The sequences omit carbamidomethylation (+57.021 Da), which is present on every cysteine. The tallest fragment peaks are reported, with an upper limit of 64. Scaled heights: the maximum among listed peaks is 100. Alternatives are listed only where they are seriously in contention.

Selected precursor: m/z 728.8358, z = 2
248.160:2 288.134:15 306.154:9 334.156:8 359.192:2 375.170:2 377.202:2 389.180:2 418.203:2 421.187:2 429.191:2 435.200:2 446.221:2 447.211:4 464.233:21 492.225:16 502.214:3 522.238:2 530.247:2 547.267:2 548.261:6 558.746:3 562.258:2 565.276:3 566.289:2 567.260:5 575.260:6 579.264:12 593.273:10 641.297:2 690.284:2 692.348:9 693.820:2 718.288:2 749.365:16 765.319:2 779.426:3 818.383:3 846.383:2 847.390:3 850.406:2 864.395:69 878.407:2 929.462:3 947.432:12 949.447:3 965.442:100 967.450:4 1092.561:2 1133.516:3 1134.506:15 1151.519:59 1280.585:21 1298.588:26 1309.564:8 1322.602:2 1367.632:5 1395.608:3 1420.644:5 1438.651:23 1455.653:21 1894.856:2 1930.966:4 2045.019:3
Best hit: ASFWTN(deam)GIDSETK
Certainty: 99%
Modified residues: deamidation on N6; Precursor error: +3.6 ppm; Explained intensity: 76%; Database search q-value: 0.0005; Observed mass: 1455.657 Da
Peak assignments: 248.160 = y2; 288.134 = b3-H2O; 334.156 = internal FW; 359.192 = y3-H2O; 377.202 = y3; 421.187 = internal SFW; 435.200 = internal FWT; 446.221 = y4-H2O; 447.211 = y4-NH3; 464.233 = y4; 492.225 = b4; 522.238 = internal SFWT; 565.276 = a5; 567.260 = y10-H2O++; 575.260 = b5-H2O; 579.264 = y5; 593.273 = b5; 690.284 = b6-H2O; 692.348 = y6; 749.365 = y7; 765.319 = b7; 846.383 = y8-H2O; 850.406 = a8; 864.395 = y8; 878.407 = b8; 947.432 = y9-H2O; 965.442 = y9; 1133.516 = y10-H2O; 1134.506 = y10-NH3; 1151.519 = y10; 1280.585 = y11-H2O; 1298.588 = y11

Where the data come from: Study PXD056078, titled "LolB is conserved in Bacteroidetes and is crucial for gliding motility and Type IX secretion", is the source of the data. Organism of origin: Flavobacterium johnsoniae. Outer membrane fractions of Flavobacterium johnsoniae wild type and lolA1 or lolB1 deletion strains grown in rich CYE medium were compared by label-free proteomics. The aim was to see which outer membrane proteins and lipoproteins, especially gliding and Type IX secretion components, depend on LolA1 and LolB1. Cleavage enzyme: trypsin. Spectra were acquired on timsTOF Pro.